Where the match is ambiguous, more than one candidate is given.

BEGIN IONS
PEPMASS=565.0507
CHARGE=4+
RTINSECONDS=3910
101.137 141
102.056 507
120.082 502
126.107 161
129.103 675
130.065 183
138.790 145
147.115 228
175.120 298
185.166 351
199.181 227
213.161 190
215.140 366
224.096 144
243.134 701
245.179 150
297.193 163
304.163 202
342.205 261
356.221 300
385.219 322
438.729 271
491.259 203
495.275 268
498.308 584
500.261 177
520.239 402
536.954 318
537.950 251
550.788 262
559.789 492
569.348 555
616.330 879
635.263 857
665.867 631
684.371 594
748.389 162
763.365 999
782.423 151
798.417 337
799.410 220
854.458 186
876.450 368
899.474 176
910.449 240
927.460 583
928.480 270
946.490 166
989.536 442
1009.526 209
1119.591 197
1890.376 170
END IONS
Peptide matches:
- IRDIADNEVIELLKDSEER - very high
Mods: none
Elemental formula: C95H161N27O36
Error: +6.2 ppm
Bonds covered: 15 of 18
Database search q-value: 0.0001
Protein match: Mitochondrial inner membrane i-AAA protease supercomplex subunit YME1 (YME1, P32795)
Observed mass: 2256.174 Da
Residues the ladder does not order: I1-D3, S16-E17
Fragment assignments: 102.056 -> imm(E), 175.120 -> y1, 185.166 -> internal VI-CO, 213.161 -> internal VI, 215.140 -> internal IE-CO, 243.134 -> internal IE, 304.163 -> y2, 342.205 -> internal EVI, 356.221 -> internal IEL, 385.219 -> b3, 438.729 -> y7^2+, 495.275 -> y8^2+, 498.308 -> b4, 520.239 -> y4, 550.788 -> y9-H2O^2+, 559.789 -> y9^2+, 569.348 -> b5, 616.330 -> y10^2+, 635.263 -> y5, 665.867 -> y11^2+, 684.371 -> b6, 763.365 -> y6, 798.417 -> b7, 876.450 -> y7, 910.449 -> b8-NH3, 927.460 -> b8, 928.480 -> y16-NH3^2+, 989.536 -> y8

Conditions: Derived from Saccharomyces cerevisiae. Sample details: material: mitochondria; genotype: wild type; method: Orbitrap Exploris 480, DDA positive mode. The proteins were cleaved with trypsin. MS2 fragmentation method: HCD.